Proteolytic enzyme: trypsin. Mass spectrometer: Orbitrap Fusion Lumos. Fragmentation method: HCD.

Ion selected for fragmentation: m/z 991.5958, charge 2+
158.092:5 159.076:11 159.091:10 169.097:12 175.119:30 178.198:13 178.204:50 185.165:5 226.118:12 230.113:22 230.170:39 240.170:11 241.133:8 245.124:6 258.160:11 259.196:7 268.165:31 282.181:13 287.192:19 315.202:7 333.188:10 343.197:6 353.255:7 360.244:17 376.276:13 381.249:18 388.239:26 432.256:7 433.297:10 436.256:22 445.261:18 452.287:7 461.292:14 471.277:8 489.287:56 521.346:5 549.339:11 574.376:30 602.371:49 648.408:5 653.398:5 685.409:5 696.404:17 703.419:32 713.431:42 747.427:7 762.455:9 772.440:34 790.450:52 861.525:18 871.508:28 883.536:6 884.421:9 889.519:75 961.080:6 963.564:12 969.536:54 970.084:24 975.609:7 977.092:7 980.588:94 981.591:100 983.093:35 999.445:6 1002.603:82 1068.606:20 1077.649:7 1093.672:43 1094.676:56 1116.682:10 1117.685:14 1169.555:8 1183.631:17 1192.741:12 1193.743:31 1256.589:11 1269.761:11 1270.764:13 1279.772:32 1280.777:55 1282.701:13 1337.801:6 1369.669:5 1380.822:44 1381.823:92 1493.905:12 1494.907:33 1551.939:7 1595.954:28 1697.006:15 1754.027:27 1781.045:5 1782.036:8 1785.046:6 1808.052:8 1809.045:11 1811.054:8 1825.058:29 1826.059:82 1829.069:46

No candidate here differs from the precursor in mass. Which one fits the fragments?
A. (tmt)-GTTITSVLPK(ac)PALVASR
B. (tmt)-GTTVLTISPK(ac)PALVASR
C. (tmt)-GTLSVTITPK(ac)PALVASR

Answer: A
Ion types: b and y; matched: 20 for A, 13 for B and 11 for C.

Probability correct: 90%
Fragment assignments: y1 (175.119), y3 (333.188), y4 (432.256), y7 (713.431), y8 (883.536), y9 (980.588), y10 (1093.672), y11 (1192.741), y12 (1279.772), y13 (1380.822), y14 (1493.905), b1 (287.192), b2 (388.239), b3 (489.287), b4 (602.371), b5 (703.419), b6 (790.450), b7 (889.519), b8 (1002.603), b10 (1269.761), y1-NH3 (158.092), y2-NH3 (245.124), y7-NH3 (696.404), y9-NH3 (963.564), b3-H2O (471.277), b5-H2O (685.409), b6-H2O (772.440), b7-H2O (871.508), a1 (259.196), a2 (360.244), a3 (461.292), a4 (574.376), a6 (762.455), a7 (861.525), int AS (159.076), int PA (169.097), int PK(ac)-CO (240.170), int PK(ac) (268.165), int PAL (282.181), int LPK(ac) (381.249), int PK(ac)PA (436.256), int K(ac)PAL (452.287), int PK(ac)PAL (549.339), int PK(ac)PALV (648.408), intact tag (230.170), y9 iso1 (981.591), y10 iso1 (1094.676), b10 iso1 (1270.764)